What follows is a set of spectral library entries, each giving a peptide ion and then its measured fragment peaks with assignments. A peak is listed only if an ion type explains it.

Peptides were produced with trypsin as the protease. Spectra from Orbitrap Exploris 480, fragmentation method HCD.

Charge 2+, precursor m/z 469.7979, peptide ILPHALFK
```text
120.081 ... 21 "F immonium"
129.103 ... 47 "y(1)-H2O"
199.182 ... 70 "a(2)"
227.177 ... 14 "b(2)"
294.183 ... 16 "y(2)"
308.186 ... 12 "y(5)++"
356.713 ... 75 "y(6)++"
419.244 ... 15 "int. LPHA"
566.309 ... 17 "int. PHALF"
615.367 ... 16 "y(5)"
712.418 ... 100 "y(6)"
```
How sure: 0.90

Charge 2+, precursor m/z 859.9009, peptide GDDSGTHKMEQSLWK
```text
110.072 ... 14 "H immonium"
129.103 ... 38 "y(1)-H2O"
130.087 ... 16 "y(1)-NH3"
147.113 ... 33 "y(1)"
159.092 ... 38 "W immonium"
333.193 ... 100 "y(2)"
533.311 ... 23 "y(4)"
593.807 ... 24 "y(9)++"
637.264 ... 26 "b(12)++"
644.330 ... 22 "y(10)++"
661.367 ... 21 "y(5)"
670.251 ... 25 "b(7)"
672.843 ... 19 "y(11)++"
684.799 ... 19 "b(13)-H2O++"
693.800 ... 31 "b(13)++"
716.362 ... 72 "y(12)++"
773.871 ... 62 "y(13)++"
777.837 ... 15 "b(14)-H2O++"
786.840 ... 38 "b(14)++"
790.409 ... 14 "y(6)"
798.348 ... 32 "b(8)"
850.897 ... 60 "prec-H2O++"
921.459 ... 50 "y(7)"
929.380 ... 15 "b(9)"
1049.552 ... 41 "y(8)"
1058.427 ... 27 "b(10)"
1273.515 ... 13 "b(12)"
1368.604 ... 26 "b(13)-H2O"
1386.603 ... 57 "b(13)"
```
How sure: 0.99